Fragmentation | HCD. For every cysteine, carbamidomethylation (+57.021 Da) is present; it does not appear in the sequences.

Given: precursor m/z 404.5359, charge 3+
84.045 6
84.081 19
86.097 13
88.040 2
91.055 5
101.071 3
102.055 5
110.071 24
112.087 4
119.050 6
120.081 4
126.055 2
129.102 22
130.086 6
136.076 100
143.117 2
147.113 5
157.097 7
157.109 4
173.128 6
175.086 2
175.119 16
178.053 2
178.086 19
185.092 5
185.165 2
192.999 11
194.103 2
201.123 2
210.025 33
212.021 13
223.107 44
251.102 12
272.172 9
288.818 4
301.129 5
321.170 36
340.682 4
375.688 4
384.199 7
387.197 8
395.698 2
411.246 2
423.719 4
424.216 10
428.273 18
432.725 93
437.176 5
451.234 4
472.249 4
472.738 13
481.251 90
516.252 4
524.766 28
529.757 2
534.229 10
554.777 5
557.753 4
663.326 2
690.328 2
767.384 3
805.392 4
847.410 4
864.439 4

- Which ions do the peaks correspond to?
  y(1) at 175.119, y(2) at 272.172, y(3) at 428.273, y(5) 2+ at 340.682, y(6) at 767.384, y(6) 2+ at 384.199, y(7) at 864.439, y(7) 2+ at 432.725, y(7) 3+ at 288.818, y(8) 2+ at 481.251, y(8) 3+ at 321.170, y(9) 2+ at 524.766, b(2) at 251.102, y(1)-H2O at 157.109, y(3)-NH3 at 411.246, y(5)-NH3 at 663.326, y(6)-NH3 2+ at 375.688, y(7)-NH3 at 847.410, y(7)-H2O 2+ at 423.719, y(7)-NH3 2+ at 424.216, y(8)-H2O 2+ at 472.249, y(8)-NH3 2+ at 472.738, y(9)-NH3 2+ at 516.252, a(2) at 223.107, int. SP-CO at 157.097, int. SP at 185.092, int. PSHD at 437.176, int. PPSHD at 534.229, int. PPSHDR at 690.328, immonium D at 88.040, immonium H at 110.071, immonium R-NH3 at 112.087, immonium Y at 136.076

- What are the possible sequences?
    YSPPSHDRPR	secure, 99%